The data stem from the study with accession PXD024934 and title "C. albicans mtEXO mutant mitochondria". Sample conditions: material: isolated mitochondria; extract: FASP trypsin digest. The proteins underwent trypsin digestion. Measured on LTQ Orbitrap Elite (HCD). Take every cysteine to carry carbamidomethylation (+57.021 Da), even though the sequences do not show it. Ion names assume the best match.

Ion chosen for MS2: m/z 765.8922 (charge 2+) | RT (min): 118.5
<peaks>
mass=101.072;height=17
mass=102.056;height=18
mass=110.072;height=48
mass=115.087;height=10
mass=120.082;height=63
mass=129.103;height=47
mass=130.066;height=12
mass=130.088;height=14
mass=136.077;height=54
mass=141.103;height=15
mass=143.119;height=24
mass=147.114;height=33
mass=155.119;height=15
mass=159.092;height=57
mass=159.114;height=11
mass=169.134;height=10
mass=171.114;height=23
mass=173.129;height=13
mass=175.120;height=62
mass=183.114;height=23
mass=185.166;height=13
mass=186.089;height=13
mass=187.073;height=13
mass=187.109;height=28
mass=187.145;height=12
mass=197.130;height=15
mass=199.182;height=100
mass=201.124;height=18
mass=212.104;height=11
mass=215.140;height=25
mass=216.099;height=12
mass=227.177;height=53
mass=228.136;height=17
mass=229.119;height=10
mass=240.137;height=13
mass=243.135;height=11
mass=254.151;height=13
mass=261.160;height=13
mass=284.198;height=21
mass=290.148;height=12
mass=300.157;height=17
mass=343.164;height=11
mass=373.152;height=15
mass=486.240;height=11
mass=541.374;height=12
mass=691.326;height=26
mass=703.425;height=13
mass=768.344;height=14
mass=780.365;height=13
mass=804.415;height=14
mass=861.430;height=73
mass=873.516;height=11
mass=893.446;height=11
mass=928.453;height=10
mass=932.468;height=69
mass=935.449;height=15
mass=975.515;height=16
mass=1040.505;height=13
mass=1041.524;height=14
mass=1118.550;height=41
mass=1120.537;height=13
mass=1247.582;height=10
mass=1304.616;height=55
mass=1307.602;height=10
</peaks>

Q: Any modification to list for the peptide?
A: No modifications to list.

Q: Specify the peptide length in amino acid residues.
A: Residues: 13.

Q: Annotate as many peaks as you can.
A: 175.120: y1, 290.148: y2, 691.326: y5, 804.415: y6, 861.430: y7, 932.468: y8, 1118.550: y9, 1247.582: y10, 1304.616: y11, 227.177: b2, 284.198: b3, 199.182: a2, 300.157: internal LGE, 373.152: internal GEW, 486.240: internal LGEW, 101.072: imm Q, 102.056: imm E, 159.092: imm W

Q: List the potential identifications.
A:
#1 LLGEWAGLCQLDR: 99%

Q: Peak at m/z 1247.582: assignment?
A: m/z 1247.582 corresponds to y10, i.e. the last 10 residues (EWAGLCQLDR), charge 1+.

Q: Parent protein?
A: Small ribosomal subunit protein eS12 (RPS12, Q5ADQ6), residues 96 to 108.

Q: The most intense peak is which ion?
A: It is a2 at m/z 199.182: the first 2 residues (LL), charge 1+, minus CO.

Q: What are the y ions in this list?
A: y1, y2, y5, y6, y7, y8, y9, y10 and y11.